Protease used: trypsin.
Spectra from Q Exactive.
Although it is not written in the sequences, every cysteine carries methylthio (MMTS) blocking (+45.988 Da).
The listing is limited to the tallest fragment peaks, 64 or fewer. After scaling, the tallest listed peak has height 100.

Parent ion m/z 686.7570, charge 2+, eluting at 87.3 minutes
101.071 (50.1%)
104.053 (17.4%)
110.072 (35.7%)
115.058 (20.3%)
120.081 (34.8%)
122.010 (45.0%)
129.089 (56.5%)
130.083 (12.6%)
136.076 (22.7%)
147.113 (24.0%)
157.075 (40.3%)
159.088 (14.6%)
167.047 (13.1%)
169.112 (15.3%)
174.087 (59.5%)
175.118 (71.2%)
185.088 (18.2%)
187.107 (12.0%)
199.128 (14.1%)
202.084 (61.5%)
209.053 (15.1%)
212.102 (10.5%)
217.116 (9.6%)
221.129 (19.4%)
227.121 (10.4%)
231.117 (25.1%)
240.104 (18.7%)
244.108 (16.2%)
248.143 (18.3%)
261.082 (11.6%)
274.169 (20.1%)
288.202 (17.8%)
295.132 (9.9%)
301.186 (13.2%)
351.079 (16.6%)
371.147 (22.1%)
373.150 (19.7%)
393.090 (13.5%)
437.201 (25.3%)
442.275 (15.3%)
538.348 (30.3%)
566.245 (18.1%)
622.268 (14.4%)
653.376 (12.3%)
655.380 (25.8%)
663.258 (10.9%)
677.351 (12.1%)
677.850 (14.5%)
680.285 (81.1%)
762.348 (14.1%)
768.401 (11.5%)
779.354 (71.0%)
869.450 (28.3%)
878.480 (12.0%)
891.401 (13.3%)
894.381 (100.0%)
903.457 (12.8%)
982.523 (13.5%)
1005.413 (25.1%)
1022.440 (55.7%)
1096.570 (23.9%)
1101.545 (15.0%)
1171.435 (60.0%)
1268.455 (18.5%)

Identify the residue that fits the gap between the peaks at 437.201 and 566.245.
The gap is 129.044, which matches glutamate (E), residue mass 129.043.

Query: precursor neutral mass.
M = (m/z − 1.00728) × 2 = 1371.499 Da.

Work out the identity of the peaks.
101.071 is immonium Q, 174.087 is a2, 175.118 is y1, 202.084 is b2, 288.202 is y2, 351.079 is b3, 393.090 is internal CQD, 437.201 is y3, 566.245 is y4, 663.258 is y5-NH3, 680.285 is y5, 779.354 is y6, 894.381 is y7, 1005.413 is y8-NH3, 1022.440 is y8, 1171.435 is y9

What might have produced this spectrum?
NSCQDVNECLR (confidence 0.99)

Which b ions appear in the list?
b2 and b3.